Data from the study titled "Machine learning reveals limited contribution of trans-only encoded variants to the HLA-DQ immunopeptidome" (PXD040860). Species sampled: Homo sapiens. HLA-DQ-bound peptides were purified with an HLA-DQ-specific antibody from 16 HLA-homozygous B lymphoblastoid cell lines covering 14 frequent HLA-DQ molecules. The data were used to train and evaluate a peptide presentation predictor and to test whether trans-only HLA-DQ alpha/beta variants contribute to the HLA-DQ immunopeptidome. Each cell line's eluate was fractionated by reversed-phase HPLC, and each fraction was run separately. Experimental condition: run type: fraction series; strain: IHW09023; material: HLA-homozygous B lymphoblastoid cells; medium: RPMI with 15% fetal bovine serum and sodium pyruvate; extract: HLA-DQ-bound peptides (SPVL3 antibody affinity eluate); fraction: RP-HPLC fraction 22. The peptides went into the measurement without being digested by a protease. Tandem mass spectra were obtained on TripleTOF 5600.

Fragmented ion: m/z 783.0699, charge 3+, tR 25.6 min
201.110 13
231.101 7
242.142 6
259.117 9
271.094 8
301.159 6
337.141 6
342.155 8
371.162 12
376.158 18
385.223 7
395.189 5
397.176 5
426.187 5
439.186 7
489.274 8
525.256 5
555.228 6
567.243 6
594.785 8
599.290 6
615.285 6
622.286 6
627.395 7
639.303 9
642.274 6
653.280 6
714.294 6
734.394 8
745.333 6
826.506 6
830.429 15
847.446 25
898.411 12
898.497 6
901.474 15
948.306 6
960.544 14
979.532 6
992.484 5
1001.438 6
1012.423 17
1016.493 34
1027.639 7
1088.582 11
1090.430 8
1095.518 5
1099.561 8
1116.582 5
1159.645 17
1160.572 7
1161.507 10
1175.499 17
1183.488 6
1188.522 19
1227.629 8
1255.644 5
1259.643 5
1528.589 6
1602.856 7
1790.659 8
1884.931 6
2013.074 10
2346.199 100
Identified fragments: 847.446: y6; 960.544: y7 +I; 1088.582: y8 +Q; 1159.645: y9 +A; 1116.582: y19^2; 385.223: b3 +DLR; 830.429: b7; 901.474: b8 +A; 1016.493: b9 +D; 1188.522: b11 +TA; 594.785: b11^2; 1259.643: b12 +A; 301.159: y4-NH3^2; 1099.561: b10-H2O; 1160.572: a11
Top hit: DLRSWTAADTAAQITQRKWE, 90%
PTMs: none | Molecular formula: C102H159N31O33 | Calculated mass: 2346.1717 Da | Intensity explained: 30% | Taxon: Homo sapiens | Stretches of unproven order: L2-R3, S4-A7, T10-A11, T15-E20